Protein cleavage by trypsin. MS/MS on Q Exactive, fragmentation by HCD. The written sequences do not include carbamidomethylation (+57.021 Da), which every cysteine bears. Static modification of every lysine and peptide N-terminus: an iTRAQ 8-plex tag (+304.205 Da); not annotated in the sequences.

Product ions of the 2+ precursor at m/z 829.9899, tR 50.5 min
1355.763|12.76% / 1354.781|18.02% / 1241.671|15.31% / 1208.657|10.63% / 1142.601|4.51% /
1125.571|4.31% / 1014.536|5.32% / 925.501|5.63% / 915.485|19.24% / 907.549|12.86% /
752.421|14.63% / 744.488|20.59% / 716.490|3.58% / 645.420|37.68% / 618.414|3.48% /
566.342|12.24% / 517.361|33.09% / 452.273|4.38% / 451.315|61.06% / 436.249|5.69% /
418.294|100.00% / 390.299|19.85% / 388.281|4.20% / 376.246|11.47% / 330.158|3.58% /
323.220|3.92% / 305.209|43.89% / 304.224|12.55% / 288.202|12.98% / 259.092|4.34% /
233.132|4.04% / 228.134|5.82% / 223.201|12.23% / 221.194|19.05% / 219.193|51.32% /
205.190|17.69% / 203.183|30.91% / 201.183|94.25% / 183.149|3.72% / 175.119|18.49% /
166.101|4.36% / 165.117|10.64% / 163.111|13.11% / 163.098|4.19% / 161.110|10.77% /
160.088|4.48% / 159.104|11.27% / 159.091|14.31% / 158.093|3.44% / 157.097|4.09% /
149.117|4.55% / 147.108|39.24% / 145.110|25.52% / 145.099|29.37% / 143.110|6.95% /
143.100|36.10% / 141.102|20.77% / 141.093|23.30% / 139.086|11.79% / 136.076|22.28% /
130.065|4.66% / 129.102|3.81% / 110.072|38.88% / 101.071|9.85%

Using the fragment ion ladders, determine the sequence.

The precursor ion at m/z 829.9899 carries charge 2+, so its neutral mass is 1657.965 Da.

y-ion series, C-terminus onward, starting at 19.018 (water plus a proton):
y1 451.315: +432.297 = K(+304.21)
y2 566.342: +115.027 = D
y3 752.421: +186.079 = W
y4 915.485: +163.064 = Y
y6 1142.601: +227.116 = a gap (could be L/I + N, or Q + V, in either order)
y7 1241.671: +99.070 = V
The last y ion falls 417.30 short of MH+, which corresponds to L/I with the terminal +304.21

Starting from a proton (1.007), the b series reads from the N-terminus:
b1 418.294: +417.287 = L/I with the terminal +304.21
b2 517.361: +99.067 = V
b3 645.420: +128.059 = Q
b4 744.488: +99.068 = V
b5 907.549: +163.061 = Y
b7 1208.657: +301.108 = a gap (could be D + W, in either order)
Step from the final b ion to the whole peptide (MH+ - H2O): 432.30 = K(+304.21)

The peptide that matches is IVQVYWDK, with a calculated mass of 1657.965 Da. Telling L from I takes more than these masses.

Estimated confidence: 99%
What each peak is: 101.071 Imm-Q, 136.076 Imm-Y, 159.091 Imm-W, 305.209 whole tag, 390.299 a1, 418.294 b1, 451.315 y1, 517.361 b2, 566.342 y2, 645.420 b3, 716.490 a4, 744.488 b4, 752.421 y3, 907.549 b5, 915.485 y4, 1125.571 y6-NH3, 1142.601 y6, 1208.657 b7, 1241.671 y7